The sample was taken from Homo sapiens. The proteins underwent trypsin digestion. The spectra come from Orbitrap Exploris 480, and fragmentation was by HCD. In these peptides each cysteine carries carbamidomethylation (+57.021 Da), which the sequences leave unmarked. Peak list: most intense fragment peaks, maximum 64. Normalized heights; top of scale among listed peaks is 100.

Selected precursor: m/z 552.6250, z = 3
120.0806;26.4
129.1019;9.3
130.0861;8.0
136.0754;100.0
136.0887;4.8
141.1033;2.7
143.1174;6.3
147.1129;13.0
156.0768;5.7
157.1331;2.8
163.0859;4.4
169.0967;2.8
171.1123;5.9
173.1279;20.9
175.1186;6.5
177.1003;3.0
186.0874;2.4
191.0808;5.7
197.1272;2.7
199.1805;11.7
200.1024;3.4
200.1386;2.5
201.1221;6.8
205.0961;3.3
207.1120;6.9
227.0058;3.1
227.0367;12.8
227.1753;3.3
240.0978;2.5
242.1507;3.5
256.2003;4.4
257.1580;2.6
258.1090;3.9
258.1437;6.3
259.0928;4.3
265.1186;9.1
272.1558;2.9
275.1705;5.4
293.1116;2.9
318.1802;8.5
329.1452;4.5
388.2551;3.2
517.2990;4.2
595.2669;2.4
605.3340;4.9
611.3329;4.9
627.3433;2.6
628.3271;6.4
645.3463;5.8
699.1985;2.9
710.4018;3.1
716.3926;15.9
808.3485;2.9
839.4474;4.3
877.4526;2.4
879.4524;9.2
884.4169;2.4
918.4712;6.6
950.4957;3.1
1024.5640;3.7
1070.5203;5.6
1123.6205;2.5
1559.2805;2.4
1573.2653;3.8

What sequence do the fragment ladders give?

Precursor neutral mass is 1654.853 Da (m/z 552.6250, charge state 3+).

y series, read from the C-terminus, beginning at water plus a proton (19.018):
y1 147.1129: +128.0951 = K
y2 275.1705: +128.0576 = Q
y3 388.2551: +113.0846 = L/I
y4 517.2990: +129.0439 = E
y5 645.3463: +128.0473 = Q
y6 716.3926: +71.0463 = A
y7 879.4524: +163.0598 = Y
y8 950.4957: +71.0433 = A
Step from the final y ion to the whole peptide (MH+): 705.36 = an unassigned stretch

Here is the b series, read from the N-terminus and starting from a proton (1.007):
b2 205.0961: +204.0888 = perhaps F + G (order unknown)
b3 318.1802: +113.0841 = L/I
b(n) 605.3340: +287.1538 = perhaps M + R (order unknown)

The complement of y 950.4957 lies 101.04 from b 605.3340: T

That gives (204.0888 Da)L(287.1538 Da)TAYAQELQK; these steps do not settle the rest. L stands for leucine or isoleucine, which have the same mass.

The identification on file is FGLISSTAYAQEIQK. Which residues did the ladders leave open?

204.0888 = FG (calculated 204.090)
287.1538 = ISS (calculated 287.148)
Peptide mass: 1654.857 Da (calculated).

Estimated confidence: 0.99
Fragment ions: 147.1129: y1 | 275.1705: y2 | 388.2551: y3 | 517.2990: y4 | 645.3463: y5 | 716.3926: y6 | 879.4524: y7 | 950.4957: y8 | 205.0961: b2 | 318.1802: b3 | 605.3340: b6 | 129.1019: y1-H2O | 130.0861: y1-NH3 | 257.1580: y2-H2O | 258.1437: y2-NH3 | 627.3433: y5-H2O | 628.3271: y5-NH3 | 177.1003: a2 | 143.1174: internal GL-CO | 171.1123: internal GL | 173.1279: internal IS-CO | 199.1805: internal LI-CO | 200.1024: internal AQ | 201.1221: internal IS | 227.1753: internal LI | 240.0978: internal QE-H2O | 242.1507: internal IQ | 258.1090: internal QE | 329.1452: internal AQE | 120.0806: immonium F | 136.0754: immonium Y